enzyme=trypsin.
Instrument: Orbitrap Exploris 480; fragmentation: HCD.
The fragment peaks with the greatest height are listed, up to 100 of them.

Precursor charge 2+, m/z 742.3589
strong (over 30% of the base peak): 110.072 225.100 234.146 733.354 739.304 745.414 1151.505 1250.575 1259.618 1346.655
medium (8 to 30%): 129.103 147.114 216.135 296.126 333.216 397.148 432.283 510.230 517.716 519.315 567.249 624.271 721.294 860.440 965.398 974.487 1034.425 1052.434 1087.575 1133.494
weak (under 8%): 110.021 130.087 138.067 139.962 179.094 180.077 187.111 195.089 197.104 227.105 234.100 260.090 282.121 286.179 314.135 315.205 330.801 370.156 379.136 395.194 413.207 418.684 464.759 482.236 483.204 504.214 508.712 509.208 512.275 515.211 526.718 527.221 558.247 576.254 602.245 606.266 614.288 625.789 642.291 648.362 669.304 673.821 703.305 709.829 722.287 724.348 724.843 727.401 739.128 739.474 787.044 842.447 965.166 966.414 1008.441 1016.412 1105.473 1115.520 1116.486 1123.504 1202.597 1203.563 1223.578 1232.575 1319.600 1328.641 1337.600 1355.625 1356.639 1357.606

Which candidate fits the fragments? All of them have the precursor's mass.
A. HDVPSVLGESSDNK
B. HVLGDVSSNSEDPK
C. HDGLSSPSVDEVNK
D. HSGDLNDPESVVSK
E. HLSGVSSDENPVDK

Choice D, HSGDLNDPESVVSK. Matched b and y ions per candidate: 6 for A, 5 for B, 8 for C, 32 for D and 6 for E.

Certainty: high, 99%
Peaks accounted for: 739.304 [b7], 745.414 [y7], 733.354 [precursor-H2O^2], 110.072 [Imm-H], 225.100 [b2], 234.146 [y2], 1346.655 [y13], 1259.618 [y12], 1151.505 [b11], 1250.575 [b12], 333.216 [y3], 1034.425 [b10-H2O], 1052.434 [b10], 1133.494 [b11-H2O], 147.114 [y1], 397.148 [b4], 519.315 [y5], 517.716 [b10-H2O^2], 965.398 [b9], 721.294 [b7-H2O], 129.103 [y1-H2O], 1087.575 [y10], 567.249 [b11-H2O^2], 974.487 [y9], 510.230 [b5], 624.271 [b6], 860.440 [y8], 216.135 [y2-H2O], 432.283 [y4], 296.126 [internal-PES-H2O], 197.104 [a2], 1337.600 [b13], 527.221 [b10^2 iso1], 1123.504 [a11], 526.718 [b10^2], 722.287 [b7-NH3], 483.204 [b9^2], 512.275 [internal-PESVV], 1232.575 [b12-H2O], 227.105 [internal-PE], 130.087 [y1-NH3], 1202.597 [y11], 1319.600 [b13-H2O], 727.401 [y7-H2O], 418.684 [b8^2], 482.236 [a5], 314.135 [internal-PES], 282.121 [b3], 413.207 [internal-PESV], 379.136 [b4-H2O], 606.266 [b6-H2O], 625.789 [b12^2], 1328.641 [y13-H2O], 576.254 [b11^2], 286.179 [internal-SVV], 648.362 [y6], 673.821 [y13^2], 260.090 [internal-SGD], 187.111 [internal-SV], 669.304 [b13^2], 370.156 [b7^2], 315.205 [y3-H2O]